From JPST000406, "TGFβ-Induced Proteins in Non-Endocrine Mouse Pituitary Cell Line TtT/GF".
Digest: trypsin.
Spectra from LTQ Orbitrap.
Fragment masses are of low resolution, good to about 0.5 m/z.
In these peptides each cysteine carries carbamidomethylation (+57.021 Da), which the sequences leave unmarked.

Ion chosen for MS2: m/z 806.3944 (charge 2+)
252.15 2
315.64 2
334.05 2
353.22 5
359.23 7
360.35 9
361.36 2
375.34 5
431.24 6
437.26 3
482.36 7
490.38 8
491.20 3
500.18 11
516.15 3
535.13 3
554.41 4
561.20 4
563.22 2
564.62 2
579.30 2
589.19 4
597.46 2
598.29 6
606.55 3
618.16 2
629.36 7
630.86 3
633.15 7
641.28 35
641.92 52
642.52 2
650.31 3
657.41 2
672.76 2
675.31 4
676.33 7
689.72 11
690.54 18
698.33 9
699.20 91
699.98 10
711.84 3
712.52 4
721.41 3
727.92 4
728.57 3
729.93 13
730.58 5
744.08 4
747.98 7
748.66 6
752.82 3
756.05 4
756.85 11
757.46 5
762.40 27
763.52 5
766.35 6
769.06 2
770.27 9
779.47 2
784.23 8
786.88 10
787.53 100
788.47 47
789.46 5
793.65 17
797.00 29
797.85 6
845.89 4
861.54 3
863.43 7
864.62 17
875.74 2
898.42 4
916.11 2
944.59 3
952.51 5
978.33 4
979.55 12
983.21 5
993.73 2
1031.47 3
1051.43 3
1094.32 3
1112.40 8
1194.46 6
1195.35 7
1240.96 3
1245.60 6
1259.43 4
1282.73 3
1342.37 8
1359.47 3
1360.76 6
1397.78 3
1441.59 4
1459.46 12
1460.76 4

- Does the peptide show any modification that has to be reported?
  Yep: a heavy SILAC label on K8 and a heavy SILAC label on K14.

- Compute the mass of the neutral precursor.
  1610.774 Da = 2 × (m/z − 1.00728).

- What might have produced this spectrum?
  VDDSSEDK[+6.0201]TEFTVK[+6.0201] - 0.99

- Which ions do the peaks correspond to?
  252.15 is y(2) | 353.22 is y(3) | 490.38 is y(8)++ | 500.18 is y(4) | 629.36 is y(5) | 633.15 is b(6) | 641.92 is y(11)++ | 690.54 is y(12)-H2O++ | 699.20 is y(12)++ | 756.85 is y(13)++ | 797.00 is precursor-H2O++ | 864.62 is y(7) | 979.55 is y(8) | 983.21 is b(9) | 1094.32 is b(10)-H2O | 1112.40 is b(10) | 1259.43 is b(11) | 1441.59 is b(13)-H2O | 1459.46 is b(13)